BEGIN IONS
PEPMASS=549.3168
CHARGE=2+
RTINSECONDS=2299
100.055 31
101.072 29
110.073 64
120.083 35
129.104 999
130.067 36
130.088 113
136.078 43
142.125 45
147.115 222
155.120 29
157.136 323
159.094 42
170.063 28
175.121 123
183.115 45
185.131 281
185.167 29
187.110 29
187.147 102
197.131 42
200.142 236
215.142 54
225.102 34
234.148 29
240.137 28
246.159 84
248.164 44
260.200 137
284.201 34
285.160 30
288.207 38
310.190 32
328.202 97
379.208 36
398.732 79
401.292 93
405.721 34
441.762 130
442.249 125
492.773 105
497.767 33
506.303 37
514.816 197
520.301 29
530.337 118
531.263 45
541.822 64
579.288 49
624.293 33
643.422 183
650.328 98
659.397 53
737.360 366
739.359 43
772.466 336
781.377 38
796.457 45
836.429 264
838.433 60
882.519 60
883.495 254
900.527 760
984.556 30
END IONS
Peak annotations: 147.115 (y1 +K); 260.200 (y2 +L); 659.397 (y5 +NWV); 796.457 (y6 +H); 398.732 (y6(2+)); 883.495 (y7 +S); 442.249 (y7(2+)); 492.773 (y8(2+) +T); 215.142 (b2 +LT); 739.359 (b6); 838.433 (b7 +V); 129.104 (y1-H2O); 130.088 (y1-NH3); 197.131 (b2-H2O); 187.147 (a2); 110.073 (immonium H); 159.094 (immonium W)
Call: LTSHNWVLK, 99%
PTMs: none
Formula: C51H80N14O13
Explained intensity: 34%
Bond coverage: 7 of 8
Measured neutral mass: 1096.619 Da
Residues whose order the peaks leave open: N5-W6

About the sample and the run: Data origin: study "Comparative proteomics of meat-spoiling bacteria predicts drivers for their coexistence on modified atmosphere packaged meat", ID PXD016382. Experimental condition: material: bacterial cells; medium: meat simulation medium; time: exponential growth phase. Digestion: trypsin. The spectra come from Q Exactive HF-X, and fragmentation was by HCD.